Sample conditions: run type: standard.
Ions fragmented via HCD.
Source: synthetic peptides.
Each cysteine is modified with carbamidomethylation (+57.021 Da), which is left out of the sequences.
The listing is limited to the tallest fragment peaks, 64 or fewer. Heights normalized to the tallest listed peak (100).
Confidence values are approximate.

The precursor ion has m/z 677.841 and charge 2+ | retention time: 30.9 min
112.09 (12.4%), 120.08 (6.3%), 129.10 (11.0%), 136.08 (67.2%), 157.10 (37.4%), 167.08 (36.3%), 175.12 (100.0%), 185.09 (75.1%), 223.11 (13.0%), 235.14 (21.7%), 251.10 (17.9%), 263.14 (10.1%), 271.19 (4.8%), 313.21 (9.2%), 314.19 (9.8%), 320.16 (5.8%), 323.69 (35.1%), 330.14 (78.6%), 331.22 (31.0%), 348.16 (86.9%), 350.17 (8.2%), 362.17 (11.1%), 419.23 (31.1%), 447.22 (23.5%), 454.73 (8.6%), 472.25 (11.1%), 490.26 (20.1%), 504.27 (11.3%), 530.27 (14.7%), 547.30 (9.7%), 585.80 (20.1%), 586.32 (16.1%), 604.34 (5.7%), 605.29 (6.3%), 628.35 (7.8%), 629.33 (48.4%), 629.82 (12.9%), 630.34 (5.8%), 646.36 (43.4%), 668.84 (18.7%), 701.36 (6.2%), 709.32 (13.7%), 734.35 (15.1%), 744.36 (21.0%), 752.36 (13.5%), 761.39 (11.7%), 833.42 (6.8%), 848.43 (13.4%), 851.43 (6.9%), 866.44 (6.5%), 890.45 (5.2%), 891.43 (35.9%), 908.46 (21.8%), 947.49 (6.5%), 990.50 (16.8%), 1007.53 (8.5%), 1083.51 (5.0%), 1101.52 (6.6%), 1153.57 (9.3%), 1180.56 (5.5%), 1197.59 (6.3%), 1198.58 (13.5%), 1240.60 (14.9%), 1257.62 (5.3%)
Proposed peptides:
1. PSYVFDVSERR - very high
PTMs: none
Peak assignments: 175.12 -> y1, 331.22 -> y2, 547.30 -> y4, 646.36 -> y5, 323.69 -> y5++, 761.39 -> y6, 908.46 -> y7, 454.73 -> y7++, 1007.53 -> y8, 504.27 -> y8++, 585.80 -> y9++, 1257.62 -> y10, 185.09 -> b2, 348.16 -> b3, 447.22 -> b4, 709.32 -> b6, 1180.56 -> b10, 313.21 -> y2-H2O, 314.19 -> y2-NH3, 530.27 -> y4-NH3, 628.35 -> y5-H2O, 744.36 -> y6-NH3, 890.45 -> y7-H2O, 891.43 -> y7-NH3, 990.50 -> y8-NH3, 1153.57 -> y9-NH3, 1240.60 -> y10-NH3, 167.08 -> b2-H2O, 330.14 -> b3-H2O, 157.10 -> a2, 320.16 -> a3, 419.23 -> a4, 668.84 -> precursor-H2O++, 223.11 -> SY-CO internal, 235.14 -> YV-CO internal, 251.10 -> SY internal, 263.14 -> YV internal, 350.17 -> SYV internal, 362.17 -> VFD internal, 472.25 -> VSER internal, 112.09 -> immonium R-NH3, 120.08 -> immonium F, 136.08 -> immonium Y